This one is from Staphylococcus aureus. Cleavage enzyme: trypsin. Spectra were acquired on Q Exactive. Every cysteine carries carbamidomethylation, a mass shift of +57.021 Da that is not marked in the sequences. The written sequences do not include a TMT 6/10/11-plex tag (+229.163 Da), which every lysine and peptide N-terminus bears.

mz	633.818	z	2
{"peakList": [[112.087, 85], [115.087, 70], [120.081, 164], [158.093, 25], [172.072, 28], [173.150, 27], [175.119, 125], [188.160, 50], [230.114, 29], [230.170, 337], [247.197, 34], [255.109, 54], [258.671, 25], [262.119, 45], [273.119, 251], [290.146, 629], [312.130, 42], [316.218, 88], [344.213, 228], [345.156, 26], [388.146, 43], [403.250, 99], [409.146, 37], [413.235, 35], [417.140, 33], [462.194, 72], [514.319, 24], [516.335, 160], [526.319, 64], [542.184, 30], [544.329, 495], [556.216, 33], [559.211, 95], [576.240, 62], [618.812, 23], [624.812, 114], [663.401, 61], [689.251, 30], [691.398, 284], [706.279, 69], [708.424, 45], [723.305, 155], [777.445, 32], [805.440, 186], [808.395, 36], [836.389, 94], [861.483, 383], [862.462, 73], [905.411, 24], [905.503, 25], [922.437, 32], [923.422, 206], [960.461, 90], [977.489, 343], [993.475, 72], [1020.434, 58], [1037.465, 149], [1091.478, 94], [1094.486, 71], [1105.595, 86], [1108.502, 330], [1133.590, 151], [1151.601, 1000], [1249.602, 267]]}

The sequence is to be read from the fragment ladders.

The 2+ precursor at m/z 633.818 corresponds to a neutral mass of 1265.621 Da.

y series, read from the C-terminus, starting from water plus a proton (19.018):
y2 290.146: +271.128 = a gap (could be D + R, in either order)
y4 462.194: +172.048 = a gap (could be D + G, in either order)
y5 576.240: +114.046 = N
y6 723.305: +147.065 = F
y7 836.389: +113.084 = L/I
y8 923.422: +87.033 = S
Between the last y ion and the whole peptide (MH+): 343.21 = N with the terminal +229.16

In the b series, reading runs from the N-terminus and begins at a proton (1.007):
b1 344.213: +343.206 = N with the terminal +229.16
b3 544.329: +200.116 = a gap (could be L/I + S, or T + V, in either order)
b4 691.398: +147.069 = F
b5 805.440: +114.042 = N
b6 862.462: +57.022 = G
b7 977.489: +115.027 = D
b8 1133.590: +156.101 = R
Last b -> MH+ - H2O (whole peptide): 115.03 = D

The sequence assigned to this spectrum is NSIFNGDRD, and its computed mass is 1265.620 Da. These steps cannot tell L from I.

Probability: 0.99
Fragment assignments:
112.087 → imm. R-NH3
120.081 → imm. F
172.072 → internal NG
230.170 → whole tag
262.119 → internal FN
273.119 → y2-NH3
290.146 → y2
316.218 → a1
344.213 → b1
388.146 → y3-NH3
403.250 → a2
413.235 → b2-H2O
462.194 → y4
516.335 → a3
526.319 → b3-H2O
544.329 → b3
559.211 → y5-NH3
576.240 → y5
624.812 → parent-H2O++
663.401 → a4
691.398 → b4
706.279 → y6-NH3
723.305 → y6
777.445 → a5
805.440 → b5
836.389 → y7
862.462 → b6
905.411 → y8-H2O
923.422 → y8
960.461 → b7-NH3
977.489 → b7
1105.595 → a8
1133.590 → b8